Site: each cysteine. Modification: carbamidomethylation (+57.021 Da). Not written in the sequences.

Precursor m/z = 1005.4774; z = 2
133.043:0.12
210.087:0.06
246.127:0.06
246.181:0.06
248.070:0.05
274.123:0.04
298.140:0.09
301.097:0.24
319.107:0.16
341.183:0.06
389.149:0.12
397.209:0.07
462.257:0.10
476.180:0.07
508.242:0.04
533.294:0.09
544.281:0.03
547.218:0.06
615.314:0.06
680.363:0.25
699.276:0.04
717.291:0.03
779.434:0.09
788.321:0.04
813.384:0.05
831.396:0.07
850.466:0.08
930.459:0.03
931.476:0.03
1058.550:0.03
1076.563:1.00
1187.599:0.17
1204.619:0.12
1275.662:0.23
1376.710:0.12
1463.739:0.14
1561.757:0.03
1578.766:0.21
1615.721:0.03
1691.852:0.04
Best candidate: not identified
Measured neutral mass: 2008.940 Da

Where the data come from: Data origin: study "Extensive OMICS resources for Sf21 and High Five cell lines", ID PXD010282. Species in the dataset: Spodoptera frugiperda and Trichoplusia ni. Sample conditions: strain: High Five; material: cells; extract: tryptic peptides, high pH reversed-phase prefractionated; method: MaxQuant Andromeda peak list, HCD FTMS. Protease used: trypsin. Fragments with a clear isotope pattern were recalculated as singly charged ions.